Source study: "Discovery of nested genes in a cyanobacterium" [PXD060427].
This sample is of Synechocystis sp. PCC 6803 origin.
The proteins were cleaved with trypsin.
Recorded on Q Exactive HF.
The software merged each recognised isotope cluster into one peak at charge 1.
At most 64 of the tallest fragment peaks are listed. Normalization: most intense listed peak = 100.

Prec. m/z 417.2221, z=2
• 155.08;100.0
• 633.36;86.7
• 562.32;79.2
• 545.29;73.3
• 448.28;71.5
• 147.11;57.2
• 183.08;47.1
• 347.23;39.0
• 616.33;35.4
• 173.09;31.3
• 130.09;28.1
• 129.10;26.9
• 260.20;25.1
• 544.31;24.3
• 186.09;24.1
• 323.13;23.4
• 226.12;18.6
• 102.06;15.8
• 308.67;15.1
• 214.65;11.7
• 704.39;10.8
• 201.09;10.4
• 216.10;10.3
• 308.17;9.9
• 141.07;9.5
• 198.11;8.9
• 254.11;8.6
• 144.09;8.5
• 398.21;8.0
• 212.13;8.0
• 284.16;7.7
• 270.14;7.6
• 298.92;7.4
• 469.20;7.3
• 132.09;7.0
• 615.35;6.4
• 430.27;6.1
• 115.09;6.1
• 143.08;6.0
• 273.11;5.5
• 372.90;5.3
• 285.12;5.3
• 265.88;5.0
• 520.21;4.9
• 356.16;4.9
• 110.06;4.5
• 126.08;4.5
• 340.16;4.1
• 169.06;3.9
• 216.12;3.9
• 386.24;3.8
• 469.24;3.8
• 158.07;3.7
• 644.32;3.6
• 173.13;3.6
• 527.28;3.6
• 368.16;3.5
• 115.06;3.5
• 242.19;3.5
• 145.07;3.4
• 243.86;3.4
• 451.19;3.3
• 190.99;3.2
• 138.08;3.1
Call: EAANTSLK (very high, 99%)
Formula: C34H60N10O14
Share of listed intensity explained: 71%
Backbone bonds with an ion: 7 of 7
Protein: Glyceraldehyde-3-phosphate dehydrogenase 2 (gap2, P80505)
Taxon: Synechocystis sp.
Neutral mass: 832.430 Da
Fragment matches: 147.11 is y1, 260.20 is y2, 347.23 is y3, 448.28 is y4, 562.32 is y5, 633.36 is y6, 704.39 is y7, 201.09 is b2, 129.10 is y1-H2O, 130.09 is y1-NH3, 242.19 is y2-H2O, 430.27 is y4-H2O, 544.31 is y5-H2O, 545.29 is y5-NH3, 615.35 is y6-H2O, 616.33 is y6-NH3, 308.17 is y6-H2O^2, 308.67 is y6-NH3^2, 183.08 is b2-H2O, 254.11 is b3-H2O, 368.16 is b4-H2O, 469.20 is b5-H2O, 102.06 is a1, 173.09 is a2, 115.09 is int. AA-CO, 143.08 is int. AA, 186.09 is int. AN, 216.10 is int. NT